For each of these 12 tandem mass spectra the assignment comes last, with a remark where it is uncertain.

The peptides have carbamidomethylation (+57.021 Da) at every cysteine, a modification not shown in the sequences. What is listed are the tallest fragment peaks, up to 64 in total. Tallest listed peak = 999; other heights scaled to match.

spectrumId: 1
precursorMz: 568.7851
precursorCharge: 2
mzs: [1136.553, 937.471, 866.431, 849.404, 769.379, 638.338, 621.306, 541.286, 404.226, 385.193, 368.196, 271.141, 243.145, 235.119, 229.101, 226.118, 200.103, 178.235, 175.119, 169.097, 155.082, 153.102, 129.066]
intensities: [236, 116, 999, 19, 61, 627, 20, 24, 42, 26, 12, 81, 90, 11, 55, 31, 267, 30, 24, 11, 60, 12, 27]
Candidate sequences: {"AGAAPMPHSAAR": "99%"}
Theoretical neutral mass: 1135.5557 Da; Matched intensity: 87%; Bonds covered: 8 of 11; Protein match: U4/U6.U5 tri-snRNP-associated protein 1 (LOC113497625, A0A7E5VXF9); Residues: 611-622; Order not fixed by the main ion series: A1-G2, S9-A11
Explained peaks: 175.119 y1, 404.226 y4, 541.286 y5, 638.338 y6, 769.379 y7, 385.193 y7++, 866.431 y8, 937.471 y9, 129.066 b2, 200.103 b3, 271.141 b4, 368.196 b5, 621.306 y6-NH3, 849.404 y8-NH3, 243.145 a4, 169.097 internal AP, 229.101 internal PM, 235.119 internal PH

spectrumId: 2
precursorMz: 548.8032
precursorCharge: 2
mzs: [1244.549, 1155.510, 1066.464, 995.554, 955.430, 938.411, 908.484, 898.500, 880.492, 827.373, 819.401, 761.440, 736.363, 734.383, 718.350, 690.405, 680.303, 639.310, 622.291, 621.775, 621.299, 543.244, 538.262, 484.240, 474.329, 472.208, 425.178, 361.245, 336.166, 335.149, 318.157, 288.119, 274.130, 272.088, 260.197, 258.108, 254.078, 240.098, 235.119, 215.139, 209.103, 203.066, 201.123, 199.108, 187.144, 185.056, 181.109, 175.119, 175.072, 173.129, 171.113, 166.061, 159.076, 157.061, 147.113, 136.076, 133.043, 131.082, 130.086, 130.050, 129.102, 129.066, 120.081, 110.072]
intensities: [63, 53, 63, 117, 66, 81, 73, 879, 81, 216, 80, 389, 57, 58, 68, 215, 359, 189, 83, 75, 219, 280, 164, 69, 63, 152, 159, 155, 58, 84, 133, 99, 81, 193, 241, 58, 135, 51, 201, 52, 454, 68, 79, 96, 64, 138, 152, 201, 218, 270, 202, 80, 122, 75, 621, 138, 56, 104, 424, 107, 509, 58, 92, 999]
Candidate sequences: {"TPHASEITLK": "99%"}
Theoretical neutral mass: 1095.5924 Da; Matched intensity: 60%; Bonds covered: 8 of 9; Order not fixed by the main ion series: S5-E6
Explained peaks: 147.113 y1, 260.197 y2, 361.245 y3, 474.329 y4, 690.405 y6, 761.440 y7, 898.500 y8, 995.554 y9, 199.108 b2, 336.166 b3, 736.363 b7, 129.102 y1-H2O, 130.086 y1-NH3, 880.492 y8-H2O, 318.157 b3-H2O, 718.350 b7-H2O, 819.401 b8-H2O, 171.113 a2, 131.082 internal AS-CO, 159.076 internal AS, 181.109 internal HA-CO, 187.144 internal IT-CO, 209.103 internal HA, 215.139 internal IT, 235.119 internal PH, 288.119 internal ASE, 425.178 internal HASE, 110.072 imm H

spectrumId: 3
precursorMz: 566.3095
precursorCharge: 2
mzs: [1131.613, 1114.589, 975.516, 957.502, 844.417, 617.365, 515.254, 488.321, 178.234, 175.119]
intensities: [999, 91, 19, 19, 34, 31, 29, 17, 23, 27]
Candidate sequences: {"RGSVDESLIR": "90%"}
Theoretical neutral mass: 1130.6044 Da; Matched intensity: 91%; Bonds covered: 5 of 9; Order not fixed by the main ion series: G2-D5, S7-L8
Explained peaks: 175.119 y1, 488.321 y4, 617.365 y5, 975.516 y9, 515.254 b5, 844.417 b8, 957.502 b9, 1131.613 precursor

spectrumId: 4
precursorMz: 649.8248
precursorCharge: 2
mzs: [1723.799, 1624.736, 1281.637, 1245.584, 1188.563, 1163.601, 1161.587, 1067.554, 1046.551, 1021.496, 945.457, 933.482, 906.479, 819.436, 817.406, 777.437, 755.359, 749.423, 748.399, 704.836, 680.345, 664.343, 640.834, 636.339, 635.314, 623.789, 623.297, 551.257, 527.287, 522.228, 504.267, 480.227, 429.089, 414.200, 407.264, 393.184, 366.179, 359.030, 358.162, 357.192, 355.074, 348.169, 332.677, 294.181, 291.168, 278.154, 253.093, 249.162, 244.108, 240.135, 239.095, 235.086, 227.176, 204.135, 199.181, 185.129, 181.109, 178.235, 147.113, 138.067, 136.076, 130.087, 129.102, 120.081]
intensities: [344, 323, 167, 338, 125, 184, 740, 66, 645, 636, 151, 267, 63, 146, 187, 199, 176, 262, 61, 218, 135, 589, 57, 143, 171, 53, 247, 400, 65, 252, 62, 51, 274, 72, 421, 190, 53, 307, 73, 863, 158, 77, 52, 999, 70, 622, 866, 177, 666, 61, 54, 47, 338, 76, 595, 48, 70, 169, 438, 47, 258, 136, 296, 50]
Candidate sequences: {"HDLNALIEDMK": "99%"}
Theoretical neutral mass: 1297.6336 Da; Matched intensity: 51%; Bonds covered: 10 of 10; Order not fixed by the main ion series: none
Explained peaks: 147.113 y1, 278.154 y2, 393.184 y3, 522.228 y4, 635.314 y5, 748.399 y6, 819.436 y7, 933.482 y8, 1046.551 y9, 1161.587 y10, 253.093 b2, 366.179 b3, 480.227 b4, 551.257 b5, 664.343 b6, 332.677 b6++, 777.437 b7, 906.479 b8, 1021.496 b9, 129.102 y1-H2O, 130.087 y1-NH3, 235.086 b2-H2O, 348.169 b3-H2O, 640.834 precursor-H2O++, 185.129 internal AL, 199.181 internal LI-CO, 227.176 internal LI, 358.162 internal IED, 414.200 internal DLNA

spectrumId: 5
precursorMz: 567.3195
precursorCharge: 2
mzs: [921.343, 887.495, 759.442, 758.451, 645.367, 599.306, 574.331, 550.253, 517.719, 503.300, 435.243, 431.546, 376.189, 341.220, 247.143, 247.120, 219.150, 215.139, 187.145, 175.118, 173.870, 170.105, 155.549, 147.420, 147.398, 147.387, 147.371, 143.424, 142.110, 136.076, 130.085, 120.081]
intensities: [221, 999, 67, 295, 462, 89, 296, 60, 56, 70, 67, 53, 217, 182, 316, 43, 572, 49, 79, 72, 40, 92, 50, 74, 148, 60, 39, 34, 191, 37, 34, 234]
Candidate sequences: {"FVELAAERAK": "99%"}
Theoretical neutral mass: 1132.6241 Da; Matched intensity: 67%; Bonds covered: 5 of 9; Protein match: aldehyde dehydrogenase (NAD(+)) (LOC113503573, A0A7E5WMP6); Residues: 327-336; Order not fixed by the main ion series: F1-V2, E7-K10
Explained peaks: 503.300 y4, 574.331 y5, 645.367 y6, 758.451 y7, 887.495 y8, 247.143 b2, 376.189 b3, 130.085 y1-NH3, 435.243 y8-H2O++, 219.150 a2, 120.081 imm F

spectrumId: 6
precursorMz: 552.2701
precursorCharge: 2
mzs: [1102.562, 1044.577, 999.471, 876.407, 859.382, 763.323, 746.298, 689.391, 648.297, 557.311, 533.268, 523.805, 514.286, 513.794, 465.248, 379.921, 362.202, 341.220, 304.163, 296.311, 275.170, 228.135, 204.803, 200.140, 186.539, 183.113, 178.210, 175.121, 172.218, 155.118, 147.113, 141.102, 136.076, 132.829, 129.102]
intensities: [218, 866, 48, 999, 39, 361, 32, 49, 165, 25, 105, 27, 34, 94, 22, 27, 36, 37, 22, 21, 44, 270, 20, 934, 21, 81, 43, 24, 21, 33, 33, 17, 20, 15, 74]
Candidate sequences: {"NILDDGNSQK": "99%"}
Theoretical neutral mass: 1102.5255 Da; Matched intensity: 64%; Bonds covered: 7 of 9; Protein match: tRNA (adenine(58)-N(1))-methyltransferase non-catalytic subunit TRM6 (LOC113492606, A0A7E5VCB6); Residues: 91-100; Order not fixed by the main ion series: N1-I2, G6-N7
Explained peaks: 147.113 y1, 275.170 y2, 362.202 y3, 533.268 y5, 648.297 y6, 763.323 y7, 876.407 y8, 228.135 b2, 341.220 b3, 129.102 y1-H2O, 746.298 y7-NH3, 859.382 y8-NH3, 200.140 a2

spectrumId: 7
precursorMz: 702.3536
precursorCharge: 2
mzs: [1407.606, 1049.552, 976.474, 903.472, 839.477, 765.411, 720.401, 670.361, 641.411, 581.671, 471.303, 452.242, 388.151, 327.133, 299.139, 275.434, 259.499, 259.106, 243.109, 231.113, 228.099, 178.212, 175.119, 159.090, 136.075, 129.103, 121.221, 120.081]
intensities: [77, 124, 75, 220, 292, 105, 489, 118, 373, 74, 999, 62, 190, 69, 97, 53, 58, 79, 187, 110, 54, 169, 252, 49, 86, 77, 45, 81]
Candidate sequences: {"[-17.0265]-QFEIDM[+15.9949]GIPAKR": "99%"}
Theoretical neutral mass: 1402.6915 Da; Matched intensity: 57%; Bonds covered: 6 of 11; Order not fixed by the main ion series: Q1-F2, D5-M6, G7-I8, P9-K11
Explained peaks: 175.119 y1, 471.303 y4, 641.411 y6, 903.472 y8, 452.242 y8++, 259.106 b2, 388.151 b3, 839.477 y8-CH4SO, 231.113 a2, 120.081 imm F

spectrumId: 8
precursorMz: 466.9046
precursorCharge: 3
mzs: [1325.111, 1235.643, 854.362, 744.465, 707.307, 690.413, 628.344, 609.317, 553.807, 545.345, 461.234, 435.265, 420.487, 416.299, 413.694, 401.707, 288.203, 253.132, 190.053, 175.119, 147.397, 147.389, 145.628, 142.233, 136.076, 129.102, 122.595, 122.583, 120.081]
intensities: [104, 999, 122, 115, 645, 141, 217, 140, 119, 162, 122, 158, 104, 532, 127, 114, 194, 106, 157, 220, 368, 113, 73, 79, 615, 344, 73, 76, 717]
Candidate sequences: {"YEREEFEKLR": "99%"}
Theoretical neutral mass: 1397.6939 Da; Matched intensity: 65%; Bonds covered: 7 of 9; Order not fixed by the main ion series: R3-E5
Explained peaks: 175.119 y1, 288.203 y2, 416.299 y3, 545.345 y4, 553.807 y8++, 1235.643 y9, 707.307 b5, 854.362 b6, 609.317 y9-H2O++, 461.234 precursor-NH3+++, 120.081 imm F, 136.076 imm Y

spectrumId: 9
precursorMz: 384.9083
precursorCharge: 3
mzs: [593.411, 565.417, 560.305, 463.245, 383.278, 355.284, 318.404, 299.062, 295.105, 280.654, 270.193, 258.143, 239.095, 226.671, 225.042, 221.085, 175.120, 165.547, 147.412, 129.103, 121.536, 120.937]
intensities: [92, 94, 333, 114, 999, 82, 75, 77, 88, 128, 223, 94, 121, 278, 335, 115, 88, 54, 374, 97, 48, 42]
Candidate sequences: {"LRIPLPSTQK": "90%"}
Theoretical neutral mass: 1151.7026 Da; Matched intensity: 57%; Bonds covered: 4 of 9; Protein match: Phospholipid-transporting ATPase (LOC113492942, A0A7E5VE08); Residues: 200-209; Order not fixed by the main ion series: L1-R2, P4-L5, S7-K10
Explained peaks: 463.245 y4, 560.305 y5, 280.654 y5++, 270.193 b2, 383.278 b3, 593.411 b5, 129.103 y1-H2O, 258.143 y2-NH3, 355.284 a3, 565.417 a5

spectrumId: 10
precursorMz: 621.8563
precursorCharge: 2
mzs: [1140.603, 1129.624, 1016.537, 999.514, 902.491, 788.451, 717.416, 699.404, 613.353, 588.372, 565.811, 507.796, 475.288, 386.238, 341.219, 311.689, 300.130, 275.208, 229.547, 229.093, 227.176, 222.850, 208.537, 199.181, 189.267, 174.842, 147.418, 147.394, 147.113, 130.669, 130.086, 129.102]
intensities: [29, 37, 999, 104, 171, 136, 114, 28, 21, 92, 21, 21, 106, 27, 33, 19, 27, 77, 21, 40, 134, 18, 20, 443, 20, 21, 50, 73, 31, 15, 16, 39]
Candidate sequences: {"LINNAEIAEKK": "60%", "ILNNAEIAEKK": "40%"}
I/L variants: identical fragment masses.
Explained peaks, taking the likeliest candidate: 147.113 y1, 275.208 y2, 475.288 y4, 588.372 y5, 717.416 y6, 788.451 y7, 902.491 y8, 1016.537 y9, 1129.624 y10, 227.176 b2, 341.219 b3, 129.102 y1-H2O, 130.086 y1-NH3, 386.238 y3-H2O, 699.404 y6-H2O, 999.514 y9-NH3, 199.181 a2, 229.093 internal NN, 300.130 internal NNA

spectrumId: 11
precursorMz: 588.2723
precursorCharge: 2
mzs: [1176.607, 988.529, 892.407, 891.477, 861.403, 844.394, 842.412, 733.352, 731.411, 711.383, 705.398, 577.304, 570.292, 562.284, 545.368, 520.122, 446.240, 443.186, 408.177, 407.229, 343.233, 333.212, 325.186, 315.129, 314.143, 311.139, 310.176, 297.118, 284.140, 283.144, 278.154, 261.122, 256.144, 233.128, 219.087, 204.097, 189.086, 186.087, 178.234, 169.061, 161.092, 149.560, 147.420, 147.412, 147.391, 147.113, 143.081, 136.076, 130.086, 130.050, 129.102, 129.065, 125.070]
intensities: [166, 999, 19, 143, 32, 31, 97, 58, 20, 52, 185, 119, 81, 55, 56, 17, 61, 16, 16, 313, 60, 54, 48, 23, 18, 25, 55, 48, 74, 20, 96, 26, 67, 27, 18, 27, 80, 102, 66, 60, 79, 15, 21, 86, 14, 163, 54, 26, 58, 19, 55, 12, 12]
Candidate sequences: {"[+42.0106]-SGQQYYPYK": "99%"}
Theoretical neutral mass: 1174.5295 Da; Matched intensity: 25%; Bonds covered: 7 of 8; Order not fixed by the main ion series: G2-Q3
Explained peaks: 147.113 y1, 310.176 y2, 407.229 y3, 570.292 y4, 733.352 y5, 861.403 y6, 130.050 b1, 315.129 b3, 443.186 b4, 129.102 y1-H2O, 130.086 y1-NH3, 844.394 y6-NH3, 169.061 b2-H2O, 297.118 b3-H2O, 314.143 internal GQQ, 136.076 imm Y

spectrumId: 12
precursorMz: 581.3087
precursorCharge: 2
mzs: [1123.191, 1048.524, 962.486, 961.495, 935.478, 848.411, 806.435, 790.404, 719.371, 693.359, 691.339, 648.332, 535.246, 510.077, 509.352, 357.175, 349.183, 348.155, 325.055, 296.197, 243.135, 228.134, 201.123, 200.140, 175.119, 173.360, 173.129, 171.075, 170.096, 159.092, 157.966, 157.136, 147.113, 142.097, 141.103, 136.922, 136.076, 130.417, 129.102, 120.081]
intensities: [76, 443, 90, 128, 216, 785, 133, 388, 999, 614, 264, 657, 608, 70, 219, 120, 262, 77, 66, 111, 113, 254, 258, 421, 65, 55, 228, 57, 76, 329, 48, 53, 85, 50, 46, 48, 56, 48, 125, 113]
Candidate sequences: {"LSLEAIADSSR": "99%"}
Theoretical neutral mass: 1160.6037 Da; Matched intensity: 53%; Bonds covered: 8 of 10; Protein match: Centromere-associated protein E-like isoform X1 (LOC113507252, A0A7E5X0I2); Residues: 2669-2679; Order not fixed by the main ion series: A7-D8
Explained peaks: 175.119 y1, 349.183 y3, 535.246 y5, 648.332 y6, 719.371 y7, 848.411 y8, 961.495 y9, 1048.524 y10, 201.123 b2, 296.197 b3-H2O, 173.129 a2, 243.135 internal LE

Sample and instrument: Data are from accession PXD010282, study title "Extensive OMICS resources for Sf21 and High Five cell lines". The study covers Spodoptera frugiperda and Trichoplusia ni. Digestion of the proteins employed trypsin. Peaks come from MaxQuant's processed lists, in which most multiply charged fragments are given as 1+.